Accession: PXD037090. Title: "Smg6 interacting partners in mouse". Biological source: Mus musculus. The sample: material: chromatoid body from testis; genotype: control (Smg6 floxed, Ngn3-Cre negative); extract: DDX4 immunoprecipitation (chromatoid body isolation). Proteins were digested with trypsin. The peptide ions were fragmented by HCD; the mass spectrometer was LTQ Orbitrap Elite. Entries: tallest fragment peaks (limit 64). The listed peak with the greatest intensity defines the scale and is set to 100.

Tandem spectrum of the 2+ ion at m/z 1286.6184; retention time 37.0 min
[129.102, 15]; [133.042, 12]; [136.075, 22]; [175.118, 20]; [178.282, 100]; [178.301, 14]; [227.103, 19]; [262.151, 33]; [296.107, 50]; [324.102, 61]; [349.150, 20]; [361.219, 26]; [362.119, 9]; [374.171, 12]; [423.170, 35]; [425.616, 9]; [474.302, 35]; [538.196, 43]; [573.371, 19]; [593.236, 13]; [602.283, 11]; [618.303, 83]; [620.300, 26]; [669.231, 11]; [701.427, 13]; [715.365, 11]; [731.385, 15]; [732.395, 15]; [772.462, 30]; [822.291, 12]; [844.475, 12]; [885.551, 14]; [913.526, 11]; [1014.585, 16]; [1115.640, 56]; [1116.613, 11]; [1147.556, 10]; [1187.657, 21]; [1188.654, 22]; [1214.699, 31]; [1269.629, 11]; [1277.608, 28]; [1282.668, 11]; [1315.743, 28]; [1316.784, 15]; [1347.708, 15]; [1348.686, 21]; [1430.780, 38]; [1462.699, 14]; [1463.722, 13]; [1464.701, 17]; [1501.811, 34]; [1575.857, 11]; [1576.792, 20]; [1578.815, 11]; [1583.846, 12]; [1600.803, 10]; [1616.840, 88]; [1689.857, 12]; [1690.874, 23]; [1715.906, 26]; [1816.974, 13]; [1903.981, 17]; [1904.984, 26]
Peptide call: C[+57.0215]YVDMSTVDADTVTELAQVIVSR (99%)
Elemental formula: C108H178N28O40S2; Error: +1.0 ppm; Bonds covered: 21 of 22; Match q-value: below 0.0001; Protein: Cytokine-like nuclear factor N-PAC (Glyr1, Q922P9); Taxon: Mus musculus; Neutral mass: 2571.222 Da
Interpreted peaks: 1616.84 -> y(15); 324.10 -> b(2); 1115.64 -> y(10); 296.11 -> a(2); 538.20 -> b(4); 1430.78 -> y(13); 423.17 -> b(3); 474.30 -> y(4); 1501.81 -> y(14); 262.15 -> y(2); 1214.70 -> y(11); 772.46 -> y(7); 1277.61 -> precursor-H2O 2+; 1315.74 -> y(12); 1904.98 -> y(18) iso1; 361.22 -> y(3); 1715.91 -> y(16); 136.08 -> imm. Y; 175.12 -> y(1); 573.37 -> y(5); 1903.98 -> y(18); 1014.59 -> y(9); 885.55 -> y(8); 1816.97 -> y(17); 701.43 -> y(6); 133.04 -> a(1); 669.23 -> b(5)